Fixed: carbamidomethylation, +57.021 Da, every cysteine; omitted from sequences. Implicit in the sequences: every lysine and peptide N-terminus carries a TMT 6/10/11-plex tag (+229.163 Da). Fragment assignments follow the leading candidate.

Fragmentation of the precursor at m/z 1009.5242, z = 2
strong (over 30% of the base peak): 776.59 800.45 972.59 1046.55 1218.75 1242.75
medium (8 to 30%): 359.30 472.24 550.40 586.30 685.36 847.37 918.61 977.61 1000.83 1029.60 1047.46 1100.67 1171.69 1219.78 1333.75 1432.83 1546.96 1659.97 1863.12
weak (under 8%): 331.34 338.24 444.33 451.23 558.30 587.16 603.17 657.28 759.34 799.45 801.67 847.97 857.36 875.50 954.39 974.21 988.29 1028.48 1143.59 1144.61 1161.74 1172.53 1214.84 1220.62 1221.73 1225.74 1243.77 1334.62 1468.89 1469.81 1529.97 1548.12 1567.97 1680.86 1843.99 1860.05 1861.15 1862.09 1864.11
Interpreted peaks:
338.24: y2 +YR
550.40: y4 +VI
776.59: y6 +PE
918.61: y8 +AA
1046.55: y9 +Q
1161.74: y10 +D
1218.75: y11 +G
1333.75: y12 +D
1432.83: y13 +V
1546.96: y14 +N
1659.97: y15 +L
359.30: b1 +E
472.24: b2 +L
586.30: b3 +N
685.36: b4 +V
800.45: b5 +D
972.59: b7 +GD
1100.67: b8 +Q
1171.69: b9 +A
1242.75: b10 +A
1468.89: b12 +PE
1567.97: b13 +V
1680.86: b14 +I
1843.99: b15 +Y
1029.60: y9-NH3
1529.97: y14-NH3
1225.74: b10-NH3
331.34: a1
444.33: a2
1000.83: prec-H2O++
587.16: b3 isotope
1047.46: y9 isotope
1172.53: b9 isotope
1219.78: y11 isotope
1243.77: b10 isotope
1334.62: y12 isotope
1469.81: b12 isotope
1548.12: y14 isotope
Top hit: ELNVDGDQAAPEVIYR [99%]
Modified residues: only the fixed ones | Calculated mass: 2017.0319 Da | Mass error: +1.0 ppm | From protein: E3 ubiquitin-protein ligase (PAPYR_5673, A0ABQ8UGX6) | Position in protein: 5223-5238 | Species: Paratrimastix pyriformis | Observed mass: 2017.034 Da | Residues the ladder does not order: P11-E12

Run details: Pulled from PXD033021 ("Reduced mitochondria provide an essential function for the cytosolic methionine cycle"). Biological source: Paratrimastix pyriformis. The study maps the subcellular proteome of the free-living anaerobic flagellate Paratrimastix pyriformis, which has reduced mitochondria, using LOPIT. Differential centrifugation fractions were TMT-labelled, pooled into one multiplex and split into high-pH reversed-phase fractions, to assign proteins to organelles including those of one-carbon folate metabolism. Recorded for this sample: material: cells; tmt channels: differential centrifugation subcellular fractions (LOPIT). The peptides result from digestion with trypsin. Mass spectrometer: Orbitrap Fusion. Fragmentation method: CID. Fragment m/z values are accurate only to about 0.5.